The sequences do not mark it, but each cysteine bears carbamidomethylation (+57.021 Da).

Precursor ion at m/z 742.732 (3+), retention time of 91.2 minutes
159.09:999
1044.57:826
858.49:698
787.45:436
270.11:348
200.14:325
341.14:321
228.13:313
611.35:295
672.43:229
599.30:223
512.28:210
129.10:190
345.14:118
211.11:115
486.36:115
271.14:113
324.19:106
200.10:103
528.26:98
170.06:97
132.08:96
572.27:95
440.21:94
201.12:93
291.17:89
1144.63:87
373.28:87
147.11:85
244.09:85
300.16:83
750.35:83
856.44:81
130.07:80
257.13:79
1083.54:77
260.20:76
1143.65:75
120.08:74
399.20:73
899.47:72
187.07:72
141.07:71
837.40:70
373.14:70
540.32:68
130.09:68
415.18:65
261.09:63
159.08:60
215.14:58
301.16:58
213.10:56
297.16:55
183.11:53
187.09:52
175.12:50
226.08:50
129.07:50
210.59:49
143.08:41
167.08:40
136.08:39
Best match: AAGAQLVGTADQVWADADLLLK
Confidence: 99%
Alternative assignments: n/a
PTMs: none
Chemical formula: C99H160N26O32
Theoretical neutral mass: 2225.1692 Da
Cleavages seen: 15 of 21
Protein: Alanine dehydrogenase (ald, P9WQB1)
Protein's organism: Mycobacterium tuberculosis
Observed mass: 2225.174 Da
Residues the ladder does not order: G8-Q12, A17-D18
Identified fragments: 129.07 int(AG), 129.10 y1-H2O, 130.09 y1-NH3, 141.07 int(GT-H2O), 143.08 b2, 147.11 y1, 159.08 int(GT), 159.09 imm. W, 187.07 int(AD), 200.10 b3, 200.14 int(QV-CO), 228.13 int(QV), 244.09 int(DQ), 257.13 int(GAQ), 260.20 y2, 271.14 b4, 300.16 int(ADL), 345.14 int(GTAD), 373.14 int(WAD), 373.28 y3, 399.20 b5, 415.18 int(DADL), 486.36 y4, 512.28 b6, 611.35 b7, 672.43 y6, 787.45 y7, 858.49 y8, 1044.57 y9, 1083.54 b12, 1143.65 y10, 1144.63 y10 M+1

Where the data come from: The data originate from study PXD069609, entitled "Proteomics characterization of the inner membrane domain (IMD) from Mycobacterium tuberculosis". In terms of species, the sample is from Mycobacterium tuberculosis TBR27. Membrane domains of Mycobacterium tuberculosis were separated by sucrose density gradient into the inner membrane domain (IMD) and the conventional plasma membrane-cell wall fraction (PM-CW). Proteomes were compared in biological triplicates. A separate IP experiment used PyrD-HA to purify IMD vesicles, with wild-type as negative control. Experimental condition: material: inner membrane domain fraction; medium: Middlebrook 7H9 with OADC. Proteins were cut into peptides with trypsin. MS/MS acquired on Q Exactive.